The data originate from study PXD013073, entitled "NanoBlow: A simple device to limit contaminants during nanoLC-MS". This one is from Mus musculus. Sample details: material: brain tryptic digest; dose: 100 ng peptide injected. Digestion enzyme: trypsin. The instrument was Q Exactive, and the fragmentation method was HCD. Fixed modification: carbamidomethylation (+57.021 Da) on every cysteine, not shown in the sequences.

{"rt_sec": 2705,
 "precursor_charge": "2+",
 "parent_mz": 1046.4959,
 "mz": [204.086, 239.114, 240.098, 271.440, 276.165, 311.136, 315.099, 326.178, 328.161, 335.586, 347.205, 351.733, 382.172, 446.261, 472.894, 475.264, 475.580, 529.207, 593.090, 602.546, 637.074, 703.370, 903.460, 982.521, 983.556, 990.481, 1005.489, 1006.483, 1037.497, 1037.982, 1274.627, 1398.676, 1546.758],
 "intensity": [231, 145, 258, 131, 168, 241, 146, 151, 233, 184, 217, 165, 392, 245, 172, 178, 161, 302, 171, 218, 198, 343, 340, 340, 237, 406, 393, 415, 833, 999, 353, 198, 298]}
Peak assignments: y_2+ at 276.165, y_3+ at 347.205, y_4+ at 475.264, y_6+ at 703.370, y_8+ at 903.460, y_9+ at 990.481, y_12+ at 1274.627, y_15+ at 1546.758, b_3+ at 328.161, b_2-H2O+ at 239.114, b_2-NH3+ at 240.098, b_3-NH3+ at 311.136, b_4-NH3+ at 382.172, b_5-NH3+ at 529.207, prec-H2O++ at 1037.497, prec-NH3++ at 1037.982
Possible identities: {"QQAAM[Oxidation]GSQGNLSAEVEQATR": "high, 90%"}
Modified residues: oxidation on M5
Molecular formula: C82H138N28O34S
Error: +5.8 ppm
Intensity explained: 60%
Bond coverage: 9 of 19
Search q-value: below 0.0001
Residues whose order the peaks leave open: Q1-A3, A4-M5, G6-Q8, G9-L11, A13-E14, V15-E16, T19-R20